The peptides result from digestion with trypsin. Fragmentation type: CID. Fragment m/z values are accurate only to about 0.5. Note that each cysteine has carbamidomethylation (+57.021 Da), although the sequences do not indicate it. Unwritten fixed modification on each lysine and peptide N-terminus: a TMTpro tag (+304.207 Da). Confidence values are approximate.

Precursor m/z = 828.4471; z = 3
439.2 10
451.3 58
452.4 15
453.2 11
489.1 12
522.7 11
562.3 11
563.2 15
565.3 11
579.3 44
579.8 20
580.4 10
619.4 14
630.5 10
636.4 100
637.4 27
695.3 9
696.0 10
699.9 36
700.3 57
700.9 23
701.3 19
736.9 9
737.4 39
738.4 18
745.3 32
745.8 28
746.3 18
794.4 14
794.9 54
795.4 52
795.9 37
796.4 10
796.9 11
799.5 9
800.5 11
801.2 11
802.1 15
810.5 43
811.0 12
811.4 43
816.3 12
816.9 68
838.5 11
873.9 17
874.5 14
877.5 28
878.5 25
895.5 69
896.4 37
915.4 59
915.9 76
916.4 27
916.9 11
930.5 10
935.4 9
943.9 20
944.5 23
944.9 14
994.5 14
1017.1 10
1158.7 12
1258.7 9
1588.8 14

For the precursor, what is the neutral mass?
From (m/z − 1.00728) × 3 we get 2482.319 Da.

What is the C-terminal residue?
It is lysine (K).

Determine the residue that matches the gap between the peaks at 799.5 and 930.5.
With a residue mass of 131.0, methionine (M) matches the gap of 131.0.

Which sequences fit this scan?
FLSFMNLTCAVGTTGQK
ID confidence: very high, 99%
Lower-ranked matches: none close

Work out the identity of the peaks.
| m/z | ion |
|---|---|
| 451.3 | y1 |
| 579.3 | y2 |
| 636.4 | y3 |
| 737.4 | y4 |
| 838.5 | y5 |
| 895.5 | y6 |
| 994.5 | y7 |
| 565.3 | b2 |
| 799.5 | b4 |
| 930.5 | b5 |
| 1258.7 | b8 |
| 745.3 | b10(2+) |
| 1588.8 | b11 |
| 794.9 | b11(2+) |
| 873.9 | b13(2+) |
| 562.3 | y2-NH3 |
| 619.4 | y3-NH3 |
| 877.5 | y6-H2O |
| 915.4 | b14-H2O(2+) |
| 943.9 | b15-H2O(2+) |
| 637.4 | y3 M+1 |
| 738.4 | y4 M+1 |
| 896.4 | y6 M+1 |

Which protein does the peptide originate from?
Wings apart-like protein homolog (WAPL, Q7Z5K2), residues 1162 to 1178.

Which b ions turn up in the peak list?
b2, b4, b5, b8, b10, b11 and b13.